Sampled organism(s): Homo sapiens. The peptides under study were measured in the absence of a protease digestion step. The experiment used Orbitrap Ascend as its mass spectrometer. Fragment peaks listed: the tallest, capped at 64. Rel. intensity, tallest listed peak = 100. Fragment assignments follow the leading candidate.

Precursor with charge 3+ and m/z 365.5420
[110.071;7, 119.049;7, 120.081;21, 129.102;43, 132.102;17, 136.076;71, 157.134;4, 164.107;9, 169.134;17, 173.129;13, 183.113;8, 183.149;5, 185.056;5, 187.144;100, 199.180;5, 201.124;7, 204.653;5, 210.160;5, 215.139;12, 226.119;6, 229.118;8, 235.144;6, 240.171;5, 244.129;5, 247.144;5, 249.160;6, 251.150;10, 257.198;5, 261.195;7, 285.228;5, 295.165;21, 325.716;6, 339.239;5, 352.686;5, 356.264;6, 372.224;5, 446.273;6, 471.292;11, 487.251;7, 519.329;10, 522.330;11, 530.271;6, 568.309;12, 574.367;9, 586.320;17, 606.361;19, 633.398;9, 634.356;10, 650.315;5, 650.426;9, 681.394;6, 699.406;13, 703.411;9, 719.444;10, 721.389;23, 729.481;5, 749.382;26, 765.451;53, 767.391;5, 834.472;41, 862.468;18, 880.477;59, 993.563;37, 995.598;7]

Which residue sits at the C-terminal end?
Residue: leucine or isoleucine (L/I).

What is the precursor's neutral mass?
Taking the proton mass 1.00728 off the m/z and then multiplying by 3 gives 1093.604 Da.

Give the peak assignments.
y(1)+ (132.102) | y(2)+ (295.165) | y(4)+ (522.330) | y(5)+ (650.426) | y(5)++ (325.716) | y(6)+ (765.451) | y(7)+ (880.477) | y(8)+ (993.563) | b(2)+ (215.139) | y(5)-NH3+ (633.398) | y(7)-H2O+ (862.468) | a(2)+ (187.144) | int(LD-CO) (201.124) | int(LD) (229.118) | int(DK) (244.129) | int(KK) (257.198) | int(KKV) (356.264) | int(DKK) (372.224) | int(DKKV) (471.292) | int(DDKK) (487.251) | int(KKVY) (519.329) | Y immonium (136.076)

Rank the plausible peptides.
  TLDDKKVYL (confident, 99%)

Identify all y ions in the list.
y1, y2, y4, y5, y6, y7 and y8.

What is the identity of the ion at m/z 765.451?
Ion: y(6)+. m/z: 765.451. Corresponds to the last 6 residues (DKKVYL), charge 1+.

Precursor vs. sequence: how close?
The m/z calculates to 365.5413, so the error is +2.0 ppm.